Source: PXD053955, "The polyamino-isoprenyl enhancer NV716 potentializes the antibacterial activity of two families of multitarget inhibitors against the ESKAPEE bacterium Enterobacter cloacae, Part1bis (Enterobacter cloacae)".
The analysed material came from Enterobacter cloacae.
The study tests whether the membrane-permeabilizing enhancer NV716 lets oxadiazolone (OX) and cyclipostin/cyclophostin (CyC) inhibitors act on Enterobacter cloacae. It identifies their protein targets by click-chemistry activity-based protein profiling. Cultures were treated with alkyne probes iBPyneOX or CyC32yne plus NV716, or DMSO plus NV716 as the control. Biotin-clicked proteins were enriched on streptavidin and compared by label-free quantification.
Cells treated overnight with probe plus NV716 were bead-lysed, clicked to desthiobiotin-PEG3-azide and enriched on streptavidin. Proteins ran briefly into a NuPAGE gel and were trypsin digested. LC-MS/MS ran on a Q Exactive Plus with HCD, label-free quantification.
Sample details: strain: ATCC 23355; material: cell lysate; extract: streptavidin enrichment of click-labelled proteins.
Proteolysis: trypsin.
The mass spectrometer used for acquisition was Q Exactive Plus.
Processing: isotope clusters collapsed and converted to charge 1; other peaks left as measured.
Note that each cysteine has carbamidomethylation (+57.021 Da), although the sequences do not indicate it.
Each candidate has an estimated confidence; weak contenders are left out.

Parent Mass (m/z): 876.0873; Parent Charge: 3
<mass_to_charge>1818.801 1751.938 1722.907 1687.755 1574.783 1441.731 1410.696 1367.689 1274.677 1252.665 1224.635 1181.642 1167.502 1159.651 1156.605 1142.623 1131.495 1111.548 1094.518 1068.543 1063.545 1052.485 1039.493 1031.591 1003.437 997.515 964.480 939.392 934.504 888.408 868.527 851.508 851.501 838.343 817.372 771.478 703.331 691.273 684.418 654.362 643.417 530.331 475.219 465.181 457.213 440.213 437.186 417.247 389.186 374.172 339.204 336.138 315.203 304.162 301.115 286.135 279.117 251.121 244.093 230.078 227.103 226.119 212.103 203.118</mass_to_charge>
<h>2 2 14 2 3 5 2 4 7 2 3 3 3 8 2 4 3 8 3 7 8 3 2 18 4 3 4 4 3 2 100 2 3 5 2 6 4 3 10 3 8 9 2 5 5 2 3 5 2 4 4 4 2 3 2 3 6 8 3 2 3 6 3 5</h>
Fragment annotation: {"y2": 304.162, "y3": 417.247, "y4": 530.331, "y5": 643.417, "y6": 771.478, "y7": 868.527, "y8": 1031.591, "y9": 1159.651, "y10": 1274.677, "y13": 1574.783, "b2": 279.117, "b3": 336.138, "b4": 465.181, "b6": 691.273, "b7": 838.343, "b8": 939.392, "b9": 1052.485, "b10": 1167.502, "y7-NH3": 851.501, "y9-NH3": 1142.623, "a2": 251.121, "a4": 437.186, "int. PQ": 226.119, "int. EP": 227.103, "int. DN": 230.078, "int. DQ": 244.093, "int. DNA": 301.115, "int. PQI": 339.204, "int. PEF": 374.172, "int. PEFT": 475.219, "int. PEFTID": 703.331}
Proposed peptide: FMGEPEFTIDNADQYPQILLER (prob. 0.99)
Mods: none
Formula: C118H176N28O38S
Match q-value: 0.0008
Protein match: Glycine--tRNA ligase beta subunit (glyS, A0AB37VI91)
Location: 191-212
Protein's organism: Enterobacter cloacae
Residues whose order the peaks leave open: F1-M2, P5-E6, N11-A12, E21-R22